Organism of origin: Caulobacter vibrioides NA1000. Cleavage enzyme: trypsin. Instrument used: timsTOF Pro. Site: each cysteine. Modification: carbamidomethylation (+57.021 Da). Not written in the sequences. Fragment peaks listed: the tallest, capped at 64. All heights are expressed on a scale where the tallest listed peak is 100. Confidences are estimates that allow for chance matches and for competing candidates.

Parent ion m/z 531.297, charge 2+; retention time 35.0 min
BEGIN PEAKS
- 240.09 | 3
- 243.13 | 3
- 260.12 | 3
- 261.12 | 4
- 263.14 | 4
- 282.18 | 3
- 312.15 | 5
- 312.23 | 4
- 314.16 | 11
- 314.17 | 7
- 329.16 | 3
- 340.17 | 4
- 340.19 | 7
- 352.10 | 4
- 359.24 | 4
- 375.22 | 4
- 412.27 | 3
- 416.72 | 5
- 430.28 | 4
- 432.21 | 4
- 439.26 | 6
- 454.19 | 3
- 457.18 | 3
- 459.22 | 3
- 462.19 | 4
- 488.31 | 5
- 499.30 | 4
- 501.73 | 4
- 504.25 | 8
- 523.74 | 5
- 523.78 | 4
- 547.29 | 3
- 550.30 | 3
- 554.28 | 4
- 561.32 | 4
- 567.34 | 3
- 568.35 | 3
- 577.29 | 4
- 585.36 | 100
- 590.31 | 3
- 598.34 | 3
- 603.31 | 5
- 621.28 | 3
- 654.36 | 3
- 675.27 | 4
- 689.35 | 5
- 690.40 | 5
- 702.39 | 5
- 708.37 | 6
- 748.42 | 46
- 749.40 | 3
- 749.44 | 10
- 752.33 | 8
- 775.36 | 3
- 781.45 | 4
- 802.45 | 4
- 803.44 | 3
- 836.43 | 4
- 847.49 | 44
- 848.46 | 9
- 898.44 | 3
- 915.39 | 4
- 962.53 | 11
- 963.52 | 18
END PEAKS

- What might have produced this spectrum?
  VDVYPLEVK
P(correct): 99%

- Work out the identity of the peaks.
  int(LE): 243.13
int(YP): 261.12
b3: 314.17
int(PLE): 340.19
y3: 375.22
b4-H2O: 459.22
y4: 488.31
y5-H2O: 567.34
y5: 585.36
y6: 748.42
y7: 847.49

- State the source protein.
  Phosphohydrolase, MutT/nudix family protein (CCNA_02354, A0A0H3CBV5), residues 102 to 110.